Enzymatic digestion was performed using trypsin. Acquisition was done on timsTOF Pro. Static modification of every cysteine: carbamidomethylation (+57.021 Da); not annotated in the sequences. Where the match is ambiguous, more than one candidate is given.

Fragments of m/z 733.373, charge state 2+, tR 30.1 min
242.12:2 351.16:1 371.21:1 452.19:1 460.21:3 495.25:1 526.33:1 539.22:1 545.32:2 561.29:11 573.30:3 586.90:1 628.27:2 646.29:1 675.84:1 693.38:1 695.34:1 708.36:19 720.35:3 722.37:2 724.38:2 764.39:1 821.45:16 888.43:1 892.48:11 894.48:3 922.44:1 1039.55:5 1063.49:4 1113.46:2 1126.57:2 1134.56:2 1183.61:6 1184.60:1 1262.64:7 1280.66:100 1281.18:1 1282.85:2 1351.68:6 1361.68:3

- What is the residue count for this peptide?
  A total of 16 residues.

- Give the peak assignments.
  561.29 = y7+ | 708.36 = y8+ | 821.45 = y9+ | 892.48 = y10+ | 1039.55 = y11+ | 1126.57 = y12+ | 1183.61 = y13+ | 1280.66 = y14+ | 1351.68 = y15+ | 1262.64 = y14-H2O+ | 628.27 = b7-NH3+ | 888.43 = b9-NH3+ | 460.21 = internal-PGSFA | 573.30 = internal-PGSFAL

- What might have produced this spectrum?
  * NAPGSFALFGGSAAAK | very high, 99%

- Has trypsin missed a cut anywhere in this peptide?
  Missed cleavages: none.

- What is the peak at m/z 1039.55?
  That peak, m/z 1039.55, is y11+: the last 11 residues (FALFGGSAAAK), charge 1+.